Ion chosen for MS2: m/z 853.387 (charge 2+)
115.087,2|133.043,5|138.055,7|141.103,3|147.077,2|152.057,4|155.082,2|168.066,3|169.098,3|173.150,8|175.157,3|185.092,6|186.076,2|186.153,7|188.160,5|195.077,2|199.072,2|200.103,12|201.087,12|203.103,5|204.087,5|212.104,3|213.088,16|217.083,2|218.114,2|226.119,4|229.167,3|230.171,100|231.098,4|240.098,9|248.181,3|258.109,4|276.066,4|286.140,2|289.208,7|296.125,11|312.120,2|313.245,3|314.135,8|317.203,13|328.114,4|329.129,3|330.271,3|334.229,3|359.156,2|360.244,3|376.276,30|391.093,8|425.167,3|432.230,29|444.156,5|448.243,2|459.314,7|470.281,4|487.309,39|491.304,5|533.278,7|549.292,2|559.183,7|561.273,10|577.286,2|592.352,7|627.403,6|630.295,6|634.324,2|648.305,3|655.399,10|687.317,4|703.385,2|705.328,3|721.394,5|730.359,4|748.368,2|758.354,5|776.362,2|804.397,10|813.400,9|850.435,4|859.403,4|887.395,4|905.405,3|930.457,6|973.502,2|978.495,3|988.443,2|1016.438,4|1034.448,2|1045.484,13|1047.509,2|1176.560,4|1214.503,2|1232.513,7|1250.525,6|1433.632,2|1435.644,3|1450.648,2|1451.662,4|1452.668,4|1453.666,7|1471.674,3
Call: [+229.1629]-SDES[+79.9663]GAEETDK[+229.1629] 99%
Taxon: Mus musculus
Order not fixed by the main ion series: G5-A6
What each peak is: 230.171 tag ion, 376.276 y1, 432.230 b2, 317.203 b1, 561.273 b3, 804.397 prec-98(2+), 240.098 GAE-18 internal, 592.352 y3, 1232.513 b10-98, 533.278 a3, 289.208 a1, 630.295 b4-98, 758.354 b6-98, 491.304 y2, 721.394 y4, 687.317 b5-98, 1016.438 b8-98, 1176.560 y9-98, 887.395 b7-98, 258.109 GAE internal, 850.435 y5, 978.495 y7, 703.385 y4-18, 1047.509 y8-98

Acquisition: In terms of species, the sample is from Mus musculus. Conditions of this sample: strain: C57BL/6J; material: pancreatic islets.